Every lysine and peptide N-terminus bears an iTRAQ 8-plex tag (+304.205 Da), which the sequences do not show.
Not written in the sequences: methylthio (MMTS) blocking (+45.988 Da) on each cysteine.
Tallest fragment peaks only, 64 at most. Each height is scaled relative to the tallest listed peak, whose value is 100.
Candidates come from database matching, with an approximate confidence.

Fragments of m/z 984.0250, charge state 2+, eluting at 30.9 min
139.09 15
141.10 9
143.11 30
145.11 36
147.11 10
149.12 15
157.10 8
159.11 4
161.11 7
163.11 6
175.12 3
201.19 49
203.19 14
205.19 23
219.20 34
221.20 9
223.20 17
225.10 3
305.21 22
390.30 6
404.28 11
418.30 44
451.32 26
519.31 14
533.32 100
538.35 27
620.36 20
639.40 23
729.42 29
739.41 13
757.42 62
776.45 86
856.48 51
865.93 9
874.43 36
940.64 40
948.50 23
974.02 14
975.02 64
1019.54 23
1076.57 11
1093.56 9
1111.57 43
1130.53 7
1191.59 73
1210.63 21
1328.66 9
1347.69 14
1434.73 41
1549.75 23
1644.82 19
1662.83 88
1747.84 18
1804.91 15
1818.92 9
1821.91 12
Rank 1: LDSHVYGDHTSK 99%
Modifications: only the fixed ones | Calculated mass: 1966.0370 Da | Bonds covered: 11 of 11 | Order not shown by the fragments: none
Identified fragments: 225.10 (int(SH)) | 305.21 (intact tag) | 390.30 (a1+) | 418.30 (b1+) | 451.32 (y1+) | 533.32 (b2+) | 538.35 (y2+) | 620.36 (b3+) | 639.40 (y3+) | 729.42 (a4+) | 739.41 (b4-H2O+) | 757.42 (b4+) | 776.45 (y4+) | 856.48 (b5+) | 948.50 (y6+) | 975.02 (precursor-H2O++) | 1019.54 (b6+) | 1076.57 (b7+) | 1093.56 (y7-H2O+) | 1111.57 (y7+) | 1191.59 (b8+) | 1210.63 (y8+) | 1328.66 (b9+) | 1347.69 (y9+) | 1434.73 (y10+) | 1549.75 (y11+)

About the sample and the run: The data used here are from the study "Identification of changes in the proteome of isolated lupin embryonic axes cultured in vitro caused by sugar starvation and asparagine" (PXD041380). The study covers Lupinus albus and Lupinus mutabilis. Proteins were subjected to digestion with trypsin. The peptides were measured on Q Exactive.